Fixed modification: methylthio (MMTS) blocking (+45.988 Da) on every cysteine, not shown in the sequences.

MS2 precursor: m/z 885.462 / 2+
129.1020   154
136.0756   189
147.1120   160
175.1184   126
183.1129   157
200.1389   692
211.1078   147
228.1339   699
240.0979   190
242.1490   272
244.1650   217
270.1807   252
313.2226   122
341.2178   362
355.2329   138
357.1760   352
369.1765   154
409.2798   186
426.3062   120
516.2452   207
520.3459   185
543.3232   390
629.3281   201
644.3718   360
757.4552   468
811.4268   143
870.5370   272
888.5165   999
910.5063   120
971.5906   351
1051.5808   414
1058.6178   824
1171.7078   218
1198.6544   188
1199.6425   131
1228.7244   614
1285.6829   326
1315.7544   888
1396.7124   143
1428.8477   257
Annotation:
147.1120,y_1 +K
520.3459,y_4 +FIL
888.5165,y_8
1051.5808,y_9 +Y
1198.6544,y_10 +F
1285.6829,y_11 +S
228.1339,b_2 +NL
357.1760,b_3 +E
129.1020,y_1-H2O
1396.7124,y_12-NH3
211.1078,b_2-NH3
200.1389,a_2
369.1765,PAAE internal
516.2452,PAAEF internal
629.3281,PAAEFI internal
136.0756,imm. Y
Proposed peptide: NLEQSFYPAAEFILK
How sure: 0.99
Mods: none | Chemical formula: C84H124N18O24 | Intensity explained: 42% | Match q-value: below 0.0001 | Source protein: Nonsense-mediated mRNA decay protein 5 (NMD5, P46970) | Taxon: Saccharomyces cerevisiae | Order not shown by the fragments: N1-L2, P8-E11, F12-L14

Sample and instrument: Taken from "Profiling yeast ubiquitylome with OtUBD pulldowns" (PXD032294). The sample was sourced from Saccharomyces cerevisiae. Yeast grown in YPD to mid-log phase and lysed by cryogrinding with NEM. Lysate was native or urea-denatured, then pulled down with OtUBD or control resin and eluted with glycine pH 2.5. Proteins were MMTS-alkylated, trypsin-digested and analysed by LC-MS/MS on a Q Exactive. Recorded for this sample: material: whole cell lysate, affinity pulldown eluate; medium: YPD; time: mid-exponential phase. The proteins had been digested by trypsin. The instrument used was Q Exactive.